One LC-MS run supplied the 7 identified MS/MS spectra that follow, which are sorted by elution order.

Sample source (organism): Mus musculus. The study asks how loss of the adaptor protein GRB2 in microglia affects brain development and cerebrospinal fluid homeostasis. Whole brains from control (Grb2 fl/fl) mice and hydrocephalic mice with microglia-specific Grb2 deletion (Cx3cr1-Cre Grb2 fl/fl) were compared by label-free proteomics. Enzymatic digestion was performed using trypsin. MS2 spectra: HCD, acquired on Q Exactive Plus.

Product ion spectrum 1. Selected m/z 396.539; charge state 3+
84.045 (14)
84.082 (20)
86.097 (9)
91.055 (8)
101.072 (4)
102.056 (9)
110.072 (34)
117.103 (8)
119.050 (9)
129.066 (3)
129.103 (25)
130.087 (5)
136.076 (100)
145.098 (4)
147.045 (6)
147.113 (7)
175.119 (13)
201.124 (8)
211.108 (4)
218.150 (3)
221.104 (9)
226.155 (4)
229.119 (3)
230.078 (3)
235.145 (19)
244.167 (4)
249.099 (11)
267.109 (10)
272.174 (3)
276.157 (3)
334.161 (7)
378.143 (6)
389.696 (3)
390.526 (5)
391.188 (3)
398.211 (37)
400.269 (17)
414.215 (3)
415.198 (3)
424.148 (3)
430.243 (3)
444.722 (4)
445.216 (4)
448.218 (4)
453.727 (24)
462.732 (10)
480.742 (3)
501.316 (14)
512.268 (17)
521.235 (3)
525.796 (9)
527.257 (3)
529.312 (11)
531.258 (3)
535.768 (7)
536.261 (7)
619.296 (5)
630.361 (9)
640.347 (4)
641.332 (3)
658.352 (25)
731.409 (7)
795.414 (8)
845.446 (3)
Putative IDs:
1. VQDNTETPKR (0.90)
Peak identities:
84.045 (14) Imm-E-H2O
84.082 (20) Imm-K-NH3
86.097 (9) ?
91.055 (8) ?
101.072 (4) Imm-Q
102.056 (9) Imm-E
110.072 (34) ?
117.103 (8) ?
119.050 (9) ?
129.066 (3) ?
129.103 (25) ?
130.087 (5) ?
136.076 (100) ?
145.098 (4) ?
147.045 (6) ?
147.113 (7) ?
175.119 (13) y1
201.124 (8) ?
211.108 (4) b2-NH3
218.150 (3) ?
221.104 (9) ?
226.155 (4) ?
229.119 (3) ?
230.078 (3) ?
235.145 (19) ?
244.167 (4) ?
249.099 (11) ?
267.109 (10) ?
272.174 (3) ?
276.157 (3) ?
334.161 (7) ?
378.143 (6) ?
389.696 (3) ?
390.526 (5) ?
391.188 (3) ?
398.211 (37) ?
400.269 (17) y3
414.215 (3) ?
415.198 (3) ?
424.148 (3) ?
430.243 (3) ?
444.722 (4) ?
445.216 (4) ?
448.218 (4) ?
453.727 (24) ?
462.732 (10) ?
480.742 (3) y8++
501.316 (14) y4
512.268 (17) ?
521.235 (3) ?
525.796 (9) ?
527.257 (3) ?
529.312 (11) ?
531.258 (3) ?
535.768 (7) y9-H2O++
536.261 (7) y9-NH3++
619.296 (5) ?
630.361 (9) y5
640.347 (4) ?
641.332 (3) ?
658.352 (25) ?
731.409 (7) y6
795.414 (8) ?
845.446 (3) y7

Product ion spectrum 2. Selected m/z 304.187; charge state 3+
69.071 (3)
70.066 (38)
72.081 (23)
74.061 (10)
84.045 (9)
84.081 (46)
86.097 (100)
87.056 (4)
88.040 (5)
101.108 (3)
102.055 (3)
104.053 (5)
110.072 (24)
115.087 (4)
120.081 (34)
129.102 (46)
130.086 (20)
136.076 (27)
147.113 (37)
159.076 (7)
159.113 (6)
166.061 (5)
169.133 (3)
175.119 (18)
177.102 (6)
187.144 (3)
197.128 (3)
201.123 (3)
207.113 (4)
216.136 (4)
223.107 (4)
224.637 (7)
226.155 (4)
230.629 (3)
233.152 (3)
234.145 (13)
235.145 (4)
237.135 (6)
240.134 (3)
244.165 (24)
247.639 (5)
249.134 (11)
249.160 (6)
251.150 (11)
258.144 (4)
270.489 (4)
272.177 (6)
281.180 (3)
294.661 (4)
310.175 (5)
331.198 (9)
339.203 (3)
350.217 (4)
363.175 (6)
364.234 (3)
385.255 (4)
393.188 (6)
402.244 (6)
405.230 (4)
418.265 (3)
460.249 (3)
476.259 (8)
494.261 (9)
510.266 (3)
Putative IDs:
1. KHNLLASK (0.85)
2. none of these (0.15)
Peak identities:
69.071 (3) ?
70.066 (38) ?
72.081 (23) ?
74.061 (10) y1++
84.045 (9) ?
84.081 (46) Imm-K-NH3
86.097 (100) Imm-L/I
87.056 (4) Imm-N
88.040 (5) ?
101.108 (3) a1
102.055 (3) ?
104.053 (5) ?
110.072 (24) Imm-H
115.087 (4) ?
120.081 (34) ?
129.102 (46) y1-H2O
130.086 (20) y1-NH3
136.076 (27) ?
147.113 (37) y1
159.076 (7) ?
159.113 (6) ?
166.061 (5) ?
169.133 (3) ?
175.119 (18) ?
177.102 (6) ?
187.144 (3) ?
197.128 (3) ?
201.123 (3) y4-NH3++
207.113 (4) ?
216.136 (4) y2-H2O
223.107 (4) ?
224.637 (7) ?
226.155 (4) ?
230.629 (3) ?
233.152 (3) ?
234.145 (13) y2
235.145 (4) ?
237.135 (6) ?
240.134 (3) ?
244.165 (24) ?
247.639 (5) ?
249.134 (11) b2-NH3
249.160 (6) ?
251.150 (11) ?
258.144 (4) ?
270.489 (4) ?
272.177 (6) ?
281.180 (3) ?
294.661 (4) ?
310.175 (5) ?
331.198 (9) ?
339.203 (3) b6++
350.217 (4) ?
363.175 (6) b3-NH3
364.234 (3) ?
385.255 (4) ?
393.188 (6) ?
402.244 (6) ?
405.230 (4) ?
418.265 (3) y4
460.249 (3) ?
476.259 (8) b4-NH3
494.261 (9) ?
510.266 (3) ?

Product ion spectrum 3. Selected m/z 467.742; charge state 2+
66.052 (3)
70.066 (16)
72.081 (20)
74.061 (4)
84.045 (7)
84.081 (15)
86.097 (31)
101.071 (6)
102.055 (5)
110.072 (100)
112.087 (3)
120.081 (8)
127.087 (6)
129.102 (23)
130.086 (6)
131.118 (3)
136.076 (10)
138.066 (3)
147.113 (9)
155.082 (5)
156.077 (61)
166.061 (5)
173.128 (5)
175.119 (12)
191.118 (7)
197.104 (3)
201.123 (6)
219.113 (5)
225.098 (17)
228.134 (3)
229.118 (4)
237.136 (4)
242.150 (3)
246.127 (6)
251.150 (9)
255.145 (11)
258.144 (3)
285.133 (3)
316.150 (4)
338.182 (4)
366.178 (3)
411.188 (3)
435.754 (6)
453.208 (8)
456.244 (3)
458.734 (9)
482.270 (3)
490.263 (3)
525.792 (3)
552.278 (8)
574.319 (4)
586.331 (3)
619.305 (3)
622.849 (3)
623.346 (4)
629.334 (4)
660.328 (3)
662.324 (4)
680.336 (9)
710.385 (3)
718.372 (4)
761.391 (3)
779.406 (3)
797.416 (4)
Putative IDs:
1. HSVFGYPK (0.90)
Peak identities:
66.052 (3) ?
70.066 (16) Imm-P
72.081 (20) Imm-V
74.061 (4) ?
84.045 (7) ?
84.081 (15) Imm-K-NH3
86.097 (31) ?
101.071 (6) ?
102.055 (5) ?
110.072 (100) Imm-H
112.087 (3) ?
120.081 (8) Imm-F
127.087 (6) ?
129.102 (23) y1-H2O
130.086 (6) y1-NH3
131.118 (3) ?
136.076 (10) Imm-Y
138.066 (3) ?
147.113 (9) y1
155.082 (5) ?
156.077 (61) ?
166.061 (5) ?
173.128 (5) ?
175.119 (12) ?
191.118 (7) ?
197.104 (3) a2
201.123 (6) ?
219.113 (5) ?
225.098 (17) b2
228.134 (3) ?
229.118 (4) ?
237.136 (4) ?
242.150 (3) ?
246.127 (6) ?
251.150 (9) ?
255.145 (11) ?
258.144 (3) ?
285.133 (3) ?
316.150 (4) ?
338.182 (4) ?
366.178 (3) ?
411.188 (3) ?
435.754 (6) ?
453.208 (8) ?
456.244 (3) ?
458.734 (9) precursor-H2O++
482.270 (3) ?
490.263 (3) ?
525.792 (3) ?
552.278 (8) ?
574.319 (4) ?
586.331 (3) ?
619.305 (3) ?
622.849 (3) ?
623.346 (4) ?
629.334 (4) ?
660.328 (3) ?
662.324 (4) ?
680.336 (9) ?
710.385 (3) y6
718.372 (4) ?
761.391 (3) ?
779.406 (3) y7-H2O
797.416 (4) y7

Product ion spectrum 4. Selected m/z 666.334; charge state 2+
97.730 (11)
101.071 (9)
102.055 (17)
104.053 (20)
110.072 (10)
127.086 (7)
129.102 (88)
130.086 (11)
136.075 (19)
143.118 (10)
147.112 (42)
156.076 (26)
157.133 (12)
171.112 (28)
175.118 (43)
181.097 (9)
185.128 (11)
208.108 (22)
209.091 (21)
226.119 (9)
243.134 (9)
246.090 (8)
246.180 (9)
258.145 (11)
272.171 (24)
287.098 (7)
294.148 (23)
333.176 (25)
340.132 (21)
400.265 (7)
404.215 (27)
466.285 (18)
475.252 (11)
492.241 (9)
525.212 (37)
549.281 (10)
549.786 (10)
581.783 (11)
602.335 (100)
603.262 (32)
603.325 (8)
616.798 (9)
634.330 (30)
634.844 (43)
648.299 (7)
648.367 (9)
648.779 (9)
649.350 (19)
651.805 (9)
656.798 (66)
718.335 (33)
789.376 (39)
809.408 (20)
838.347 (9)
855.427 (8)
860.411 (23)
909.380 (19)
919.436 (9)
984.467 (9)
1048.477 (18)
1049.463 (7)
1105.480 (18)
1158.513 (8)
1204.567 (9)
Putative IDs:
1. VALEEM[Oxidation]ENKPR (0.90)
Peak identities:
97.730 (11) ?
101.071 (9) ?
102.055 (17) Imm-E
104.053 (20) Imm-M
110.072 (10) ?
127.086 (7) ?
129.102 (88) ?
130.086 (11) ?
136.075 (19) ?
143.118 (10) a2
147.112 (42) ?
156.076 (26) ?
157.133 (12) ?
171.112 (28) b2
175.118 (43) y1
181.097 (9) ?
185.128 (11) ?
208.108 (22) ?
209.091 (21) ?
226.119 (9) ?
243.134 (9) ?
246.090 (8) ?
246.180 (9) ?
258.145 (11) ?
272.171 (24) y2
287.098 (7) ?
294.148 (23) ?
333.176 (25) ?
340.132 (21) ?
400.265 (7) y3
404.215 (27) ?
466.285 (18) ?
475.252 (11) ?
492.241 (9) ?
525.212 (37) ?
549.281 (10) ?
549.786 (10) ?
581.783 (11) ?
602.335 (100) ?
603.262 (32) ?
603.325 (8) ?
616.798 (9) y10++
634.330 (30) precursor-CH4SO++
634.844 (43) ?
648.299 (7) ?
648.367 (9) ?
648.779 (9) ?
649.350 (19) ?
651.805 (9) ?
656.798 (66) ?
718.335 (33) ?
789.376 (39) ?
809.408 (20) ?
838.347 (9) ?
855.427 (8) y7-CH4SO
860.411 (23) ?
909.380 (19) ?
919.436 (9) y7
984.467 (9) y8-CH4SO
1048.477 (18) y8
1049.463 (7) ?
1105.480 (18) ?
1158.513 (8) ?
1204.567 (9) ?

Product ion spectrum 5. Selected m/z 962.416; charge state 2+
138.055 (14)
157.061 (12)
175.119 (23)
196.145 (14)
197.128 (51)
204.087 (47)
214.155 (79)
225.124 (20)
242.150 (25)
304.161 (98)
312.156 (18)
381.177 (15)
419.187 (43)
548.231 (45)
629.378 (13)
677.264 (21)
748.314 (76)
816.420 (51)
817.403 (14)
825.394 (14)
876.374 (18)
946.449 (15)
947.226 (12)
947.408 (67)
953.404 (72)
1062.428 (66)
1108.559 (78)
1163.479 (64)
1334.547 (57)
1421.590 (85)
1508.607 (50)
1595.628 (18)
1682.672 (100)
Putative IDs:
1. QLSSSSGNTDAQAEEDER (0.99)
Peak identities:
138.055 (14) ?
157.061 (12) ?
175.119 (23) y1
196.145 (14) ?
197.128 (51) ?
204.087 (47) ?
214.155 (79) a2
225.124 (20) b2-NH3
242.150 (25) b2
304.161 (98) y2
312.156 (18) b3-NH3
381.177 (15) ?
419.187 (43) y3
548.231 (45) y4
629.378 (13) ?
677.264 (21) ?
748.314 (76) y6
816.420 (51) ?
817.403 (14) ?
825.394 (14) ?
876.374 (18) y7
946.449 (15) ?
947.226 (12) ?
947.408 (67) y8
953.404 (72) precursor-H2O++
1062.428 (66) y9
1108.559 (78) ?
1163.479 (64) y10
1334.547 (57) y12
1421.590 (85) y13
1508.607 (50) y14
1595.628 (18) y15
1682.672 (100) y16

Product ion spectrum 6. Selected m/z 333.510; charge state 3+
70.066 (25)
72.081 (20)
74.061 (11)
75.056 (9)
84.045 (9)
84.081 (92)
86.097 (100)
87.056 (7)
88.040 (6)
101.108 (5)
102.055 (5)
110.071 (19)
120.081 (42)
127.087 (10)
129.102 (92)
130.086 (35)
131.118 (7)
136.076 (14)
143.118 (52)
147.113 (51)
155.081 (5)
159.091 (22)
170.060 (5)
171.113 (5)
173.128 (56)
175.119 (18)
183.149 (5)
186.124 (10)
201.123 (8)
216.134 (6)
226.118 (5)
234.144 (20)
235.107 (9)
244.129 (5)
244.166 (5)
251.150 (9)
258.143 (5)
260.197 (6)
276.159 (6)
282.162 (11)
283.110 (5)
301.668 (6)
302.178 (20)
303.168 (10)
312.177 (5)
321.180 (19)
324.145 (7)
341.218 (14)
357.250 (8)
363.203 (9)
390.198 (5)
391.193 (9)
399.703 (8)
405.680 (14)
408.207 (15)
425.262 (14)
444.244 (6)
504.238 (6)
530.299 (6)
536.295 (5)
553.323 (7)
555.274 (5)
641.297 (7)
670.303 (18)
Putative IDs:
1. SLKDFSSSK (0.99)
Peak identities:
70.066 (25) ?
72.081 (20) ?
74.061 (11) y1++
75.056 (9) ?
84.045 (9) ?
84.081 (92) Imm-K-NH3
86.097 (100) Imm-L/I
87.056 (7) ?
88.040 (6) Imm-D
101.108 (5) Imm-K
102.055 (5) ?
110.071 (19) ?
120.081 (42) Imm-F
127.087 (10) ?
129.102 (92) y1-H2O
130.086 (35) y1-NH3
131.118 (7) ?
136.076 (14) ?
143.118 (52) ?
147.113 (51) y1
155.081 (5) ?
159.091 (22) ?
170.060 (5) ?
171.113 (5) ?
173.128 (56) a2
175.119 (18) ?
183.149 (5) ?
186.124 (10) ?
201.123 (8) b2
216.134 (6) y2-H2O
226.118 (5) ?
234.144 (20) y2
235.107 (9) int. FS
244.129 (5) int. KD
244.166 (5) ?
251.150 (9) ?
258.143 (5) ?
260.197 (6) ?
276.159 (6) ?
282.162 (11) ?
283.110 (5) ?
301.668 (6) ?
302.178 (20) ?
303.168 (10) y3-H2O
312.177 (5) ?
321.180 (19) y3
324.145 (7) ?
341.218 (14) ?
357.250 (8) ?
363.203 (9) ?
390.198 (5) y4-H2O
391.193 (9) y7-NH3++
399.703 (8) y7++
405.680 (14) ?
408.207 (15) y4
425.262 (14) ?
444.244 (6) b4
504.238 (6) ?
530.299 (6) ?
536.295 (5) ?
553.323 (7) ?
555.274 (5) y5
641.297 (7) ?
670.303 (18) y6

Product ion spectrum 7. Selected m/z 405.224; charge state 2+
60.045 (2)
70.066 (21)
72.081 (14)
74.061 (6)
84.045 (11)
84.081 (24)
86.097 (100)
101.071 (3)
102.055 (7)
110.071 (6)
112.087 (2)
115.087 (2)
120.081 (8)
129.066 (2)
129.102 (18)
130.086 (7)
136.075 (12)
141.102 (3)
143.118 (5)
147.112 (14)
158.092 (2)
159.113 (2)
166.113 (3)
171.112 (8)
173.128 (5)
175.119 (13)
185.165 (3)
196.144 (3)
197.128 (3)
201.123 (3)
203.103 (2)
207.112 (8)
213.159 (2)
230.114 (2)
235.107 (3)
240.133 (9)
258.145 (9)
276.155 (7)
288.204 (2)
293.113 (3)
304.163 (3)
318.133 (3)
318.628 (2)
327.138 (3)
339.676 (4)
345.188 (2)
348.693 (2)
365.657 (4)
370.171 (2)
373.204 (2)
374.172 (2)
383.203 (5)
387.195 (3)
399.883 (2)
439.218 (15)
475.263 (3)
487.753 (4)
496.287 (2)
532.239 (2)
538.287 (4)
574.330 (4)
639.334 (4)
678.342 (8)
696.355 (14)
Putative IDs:
1. LGTVYEK (0.99)
Peak identities:
60.045 (2) ?
70.066 (21) ?
72.081 (14) Imm-V
74.061 (6) Imm-T
84.045 (11) Imm-E-H2O
84.081 (24) Imm-K-NH3
86.097 (100) Imm-L/I
101.071 (3) ?
102.055 (7) Imm-E
110.071 (6) ?
112.087 (2) ?
115.087 (2) ?
120.081 (8) ?
129.066 (2) ?
129.102 (18) y1-H2O
130.086 (7) y1-NH3
136.075 (12) Imm-Y
141.102 (3) ?
143.118 (5) a2
147.112 (14) y1
158.092 (2) ?
159.113 (2) ?
166.113 (3) ?
171.112 (8) b2
173.128 (5) int. TV-CO
175.119 (13) ?
185.165 (3) ?
196.144 (3) ?
197.128 (3) ?
201.123 (3) int. TV
203.103 (2) ?
207.112 (8) ?
213.159 (2) ?
230.114 (2) ?
235.107 (3) ?
240.133 (9) ?
258.145 (9) y2-H2O
276.155 (7) y2
288.204 (2) ?
293.113 (3) int. YE
304.163 (3) ?
318.133 (3) ?
318.628 (2) ?
327.138 (3) ?
339.676 (4) y6-H2O++
345.188 (2) ?
348.693 (2) ?
365.657 (4) ?
370.171 (2) ?
373.204 (2) ?
374.172 (2) ?
383.203 (5) ?
387.195 (3) ?
399.883 (2) ?
439.218 (15) y3
475.263 (3) ?
487.753 (4) ?
496.287 (2) ?
532.239 (2) ?
538.287 (4) y4
574.330 (4) ?
639.334 (4) y5
678.342 (8) y6-H2O
696.355 (14) y6